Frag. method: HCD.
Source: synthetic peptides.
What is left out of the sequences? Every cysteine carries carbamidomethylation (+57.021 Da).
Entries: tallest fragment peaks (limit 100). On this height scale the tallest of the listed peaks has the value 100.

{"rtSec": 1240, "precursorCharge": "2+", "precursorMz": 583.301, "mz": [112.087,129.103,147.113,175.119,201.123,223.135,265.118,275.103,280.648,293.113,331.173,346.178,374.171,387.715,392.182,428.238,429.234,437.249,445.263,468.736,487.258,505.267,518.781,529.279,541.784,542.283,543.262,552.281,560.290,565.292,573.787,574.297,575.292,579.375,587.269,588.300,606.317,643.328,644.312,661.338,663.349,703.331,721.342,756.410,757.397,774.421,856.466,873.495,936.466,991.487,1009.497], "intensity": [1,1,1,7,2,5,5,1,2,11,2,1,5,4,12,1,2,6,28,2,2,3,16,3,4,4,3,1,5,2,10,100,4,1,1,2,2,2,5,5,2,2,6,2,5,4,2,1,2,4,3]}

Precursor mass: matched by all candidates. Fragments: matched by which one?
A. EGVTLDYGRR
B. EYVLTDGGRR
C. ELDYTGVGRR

Choice B, EYVLTDGGRR. Matching b and y ions: 3 for A, 17 for B and 3 for C.

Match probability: 99%
Annotated peaks:
p-H2O++: 574.297
y4+: 445.263
y9++: 518.781
b3+: 392.182
b2+: 293.113
y1+: 175.119
b6+: 721.342
y8++: 437.249
y5+: 560.290
y6-NH3+: 644.312
y6+: 661.338
b3-H2O+: 374.171
a2+: 265.118
y7-NH3+: 757.397
y5-H2O+: 542.283
y7++: 387.715
y7+: 774.421
b9+: 991.487
b4+: 505.267
y5-NH3+: 543.262
b5-H2O+: 588.300
y7-H2O+: 756.410
y8-NH3+: 856.466
b6-H2O+: 703.331
y6-H2O+: 643.328
b4-H2O+: 487.258
b5+: 606.317
internal VLTD: 429.234
y5++: 280.648
y6++: 331.173
y4-NH3+: 428.238
y8+: 873.495
imm. R-NH3: 112.087
b2-H2O+: 275.103